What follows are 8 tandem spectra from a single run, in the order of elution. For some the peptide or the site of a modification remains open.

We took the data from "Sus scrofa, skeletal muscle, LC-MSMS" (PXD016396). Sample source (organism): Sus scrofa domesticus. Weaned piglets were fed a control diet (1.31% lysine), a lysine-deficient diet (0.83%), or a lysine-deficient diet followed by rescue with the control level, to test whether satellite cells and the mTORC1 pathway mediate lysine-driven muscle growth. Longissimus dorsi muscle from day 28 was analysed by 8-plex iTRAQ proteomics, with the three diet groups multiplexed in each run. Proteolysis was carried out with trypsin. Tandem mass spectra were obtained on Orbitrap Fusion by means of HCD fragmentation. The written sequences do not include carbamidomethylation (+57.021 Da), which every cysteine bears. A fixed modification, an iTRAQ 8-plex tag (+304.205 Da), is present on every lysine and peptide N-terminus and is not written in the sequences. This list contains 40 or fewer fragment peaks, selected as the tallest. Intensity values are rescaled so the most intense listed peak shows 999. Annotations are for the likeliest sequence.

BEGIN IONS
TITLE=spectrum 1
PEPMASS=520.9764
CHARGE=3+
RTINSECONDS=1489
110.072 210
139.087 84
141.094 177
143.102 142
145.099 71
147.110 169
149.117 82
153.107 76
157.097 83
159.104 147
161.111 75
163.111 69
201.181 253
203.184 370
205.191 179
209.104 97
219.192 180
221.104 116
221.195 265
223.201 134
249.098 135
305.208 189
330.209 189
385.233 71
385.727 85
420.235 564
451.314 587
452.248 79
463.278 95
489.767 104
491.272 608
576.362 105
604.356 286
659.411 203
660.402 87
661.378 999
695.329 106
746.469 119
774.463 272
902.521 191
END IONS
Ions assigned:
110.072	immonium H
209.104	internal-HA
330.209	y3^2+
385.727	y4-NH3^2+
420.235	b1
451.314	y1
463.278	a2
491.272	b2
576.362	a3
604.356	b3
659.411	y3
661.378	b4
746.469	a5
774.463	b5
902.521	b6
Candidate peptides: {"DAIGIQHAK": "99%"}
Elemental formula: C55[13C]14H117N19[15N]2O19
Mass error: -11.0 ppm
Bond coverage: 7 of 8
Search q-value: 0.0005
Observed mass: 1559.907 Da

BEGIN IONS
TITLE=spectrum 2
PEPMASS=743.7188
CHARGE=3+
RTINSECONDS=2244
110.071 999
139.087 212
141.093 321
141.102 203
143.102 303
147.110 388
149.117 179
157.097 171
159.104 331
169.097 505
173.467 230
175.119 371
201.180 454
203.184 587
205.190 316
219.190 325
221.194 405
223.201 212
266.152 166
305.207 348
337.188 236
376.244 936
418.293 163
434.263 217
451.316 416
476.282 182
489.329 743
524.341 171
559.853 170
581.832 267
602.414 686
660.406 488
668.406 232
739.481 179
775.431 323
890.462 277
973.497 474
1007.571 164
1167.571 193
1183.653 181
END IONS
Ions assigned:
110.071	immonium H
175.119	y1
376.244	b1
476.282	y4
489.329	b2
602.414	b3
660.406	y6
739.481	b4
775.431	y7
890.462	y8
973.497	y9-CH4SO
1167.571	y11-CH4SO
Candidate peptides: {"AILHQEGHM[+15.9949]DDALSLTR selected as M+2": "95%"}
Elemental formula: C87[13C]7H155N28[15N]O31S
Bond coverage: 9 of 16
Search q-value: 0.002
Observed mass: 2228.135 Da (M+2 peak)

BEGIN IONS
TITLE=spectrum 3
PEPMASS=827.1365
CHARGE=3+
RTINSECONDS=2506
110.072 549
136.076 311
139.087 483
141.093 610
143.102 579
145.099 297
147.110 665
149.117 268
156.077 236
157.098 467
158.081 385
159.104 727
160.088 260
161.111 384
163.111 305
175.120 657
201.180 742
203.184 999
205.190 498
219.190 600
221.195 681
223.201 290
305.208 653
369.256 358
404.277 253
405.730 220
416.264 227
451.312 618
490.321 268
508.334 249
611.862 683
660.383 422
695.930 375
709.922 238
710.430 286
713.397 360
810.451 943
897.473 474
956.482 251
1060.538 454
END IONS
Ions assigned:
136.076	immonium Y
175.120	y1
369.256	b1^2+
405.730	y8^2+
416.264	y4
490.321	b3^2+
611.862	b6^2+
660.383	b7^2+
709.922	b8^2+
710.430	b8^2+ isotope
713.397	y7
810.451	y8
897.473	y9
1060.538	y10
Candidate peptides: {"KLEEGGPVYSPPAEAAVR selected as M+1": "99%"}
Elemental formula: C97[13C]14H180N28[15N]2O33
Bond coverage: 10 of 17
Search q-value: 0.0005
Observed mass: 2478.388 Da (M+1 peak)

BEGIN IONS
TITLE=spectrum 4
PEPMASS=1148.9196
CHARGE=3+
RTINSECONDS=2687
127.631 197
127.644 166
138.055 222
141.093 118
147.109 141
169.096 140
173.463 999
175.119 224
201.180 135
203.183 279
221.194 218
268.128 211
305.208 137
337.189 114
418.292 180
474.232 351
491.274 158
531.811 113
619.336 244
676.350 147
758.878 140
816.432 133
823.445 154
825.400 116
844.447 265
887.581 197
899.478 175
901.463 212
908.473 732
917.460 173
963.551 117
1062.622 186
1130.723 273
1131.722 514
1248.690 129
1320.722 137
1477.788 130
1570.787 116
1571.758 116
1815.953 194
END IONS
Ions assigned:
169.096	internal-PA
175.119	y1
268.128	internal-P[+15.9949]GP
474.232	y4
491.274	b2
531.811	y7^2+
619.336	b3
676.350	b4
823.445	y14^2+
844.447	b6
899.478	y16-H2O^2+
901.463	b7
908.473	y16^2+
963.551	y6
1062.622	y7
1248.690	y9
1477.788	y12
1815.953	y16
Candidate peptides: {"GEQGPAGP[+15.9949]P[+15.9949]GFQGLP[+15.9949]GPAGTAGEVGKP[+15.9949]GER": "35%"}
Observed mass: 3443.737 Da

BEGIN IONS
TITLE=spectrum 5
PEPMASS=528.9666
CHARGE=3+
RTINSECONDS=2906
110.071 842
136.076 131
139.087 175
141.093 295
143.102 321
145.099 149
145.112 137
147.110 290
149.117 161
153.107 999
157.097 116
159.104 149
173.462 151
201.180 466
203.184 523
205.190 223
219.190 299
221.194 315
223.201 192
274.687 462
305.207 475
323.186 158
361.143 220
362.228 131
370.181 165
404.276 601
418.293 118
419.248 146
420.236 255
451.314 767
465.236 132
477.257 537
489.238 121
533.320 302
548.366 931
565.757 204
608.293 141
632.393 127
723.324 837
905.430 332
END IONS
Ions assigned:
274.687	y2^2+
305.207	intact tag
362.228	b1
451.314	y1
477.257	b2
548.366	y2
608.293	b3
723.324	b4
905.430	b6-H2O
Candidate peptides: {"GDMDISLPK selected as M+1": "99%"}
Elemental formula: C55[13C]14H118N16[15N]2O21S
Bond coverage: 6 of 8
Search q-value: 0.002
Observed mass: 1583.878 Da (M+1 peak)

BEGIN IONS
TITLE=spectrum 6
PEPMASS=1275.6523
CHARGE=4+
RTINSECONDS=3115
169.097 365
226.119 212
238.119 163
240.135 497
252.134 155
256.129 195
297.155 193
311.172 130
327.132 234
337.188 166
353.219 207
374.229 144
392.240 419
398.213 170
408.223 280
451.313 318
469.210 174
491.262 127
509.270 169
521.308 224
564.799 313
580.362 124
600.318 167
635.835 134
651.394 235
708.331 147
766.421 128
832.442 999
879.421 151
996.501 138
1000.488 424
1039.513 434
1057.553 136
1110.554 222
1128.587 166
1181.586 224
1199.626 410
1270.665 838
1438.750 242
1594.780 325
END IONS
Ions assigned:
392.240	b1
451.313	y1
580.362	y2
996.501	b15^2+
1270.665	b20^2+
Candidate peptides: {"SNAHYNLQNAFNLAEQHLGLTKLLDPEDISVDHPDEK selected as M+1": "15%", "FDVNTSAVQVLIEHIGNLDRAYEFAERCNEPAVWSQLAK selected as M+1": "15%"}
The evidence is split between these peptides.
Observed mass: 5098.580 Da (M+1 peak)

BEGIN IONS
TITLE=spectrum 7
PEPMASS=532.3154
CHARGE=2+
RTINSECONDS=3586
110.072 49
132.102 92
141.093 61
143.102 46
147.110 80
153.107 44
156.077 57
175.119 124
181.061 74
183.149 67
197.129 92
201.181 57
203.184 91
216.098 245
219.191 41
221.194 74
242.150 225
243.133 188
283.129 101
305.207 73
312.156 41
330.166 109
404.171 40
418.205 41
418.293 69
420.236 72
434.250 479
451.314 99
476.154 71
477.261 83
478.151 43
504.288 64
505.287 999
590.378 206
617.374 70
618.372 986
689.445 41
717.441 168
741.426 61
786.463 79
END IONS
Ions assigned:
132.102	y1
216.098	internal-SQ
242.150	y2-H2O
243.133	y2-NH3
330.166	y3-NH3
434.250	b1
505.287	b2
590.378	a3
618.372	b3
689.445	a4
717.441	b4
786.463	b5-H2O
Candidate peptides: {"EALVSQL": "95%"}
Elemental formula: C40[13C]7H82N11[15N]O15
Mass error: -6.1 ppm
Bond coverage: 5 of 6
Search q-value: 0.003
Observed mass: 1062.616 Da

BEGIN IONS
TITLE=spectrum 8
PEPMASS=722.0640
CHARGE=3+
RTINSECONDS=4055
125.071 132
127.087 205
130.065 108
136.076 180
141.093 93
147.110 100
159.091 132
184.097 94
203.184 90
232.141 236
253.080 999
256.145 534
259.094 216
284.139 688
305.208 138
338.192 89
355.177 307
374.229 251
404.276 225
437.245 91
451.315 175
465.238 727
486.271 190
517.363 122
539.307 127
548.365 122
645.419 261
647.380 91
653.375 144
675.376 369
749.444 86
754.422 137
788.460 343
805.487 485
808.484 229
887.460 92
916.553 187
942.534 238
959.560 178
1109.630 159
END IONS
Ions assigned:
232.141	y2
539.307	b2
749.444	b4
887.460	y8
Candidate peptides: {"FSPLTSNLINLLAEN[+0.9840]GR": "30%", "FSPLTSNLIN[+0.9840]LLAENGR": "5%"}
The doubt is over which residue is modified.
Observed mass: 2163.170 Da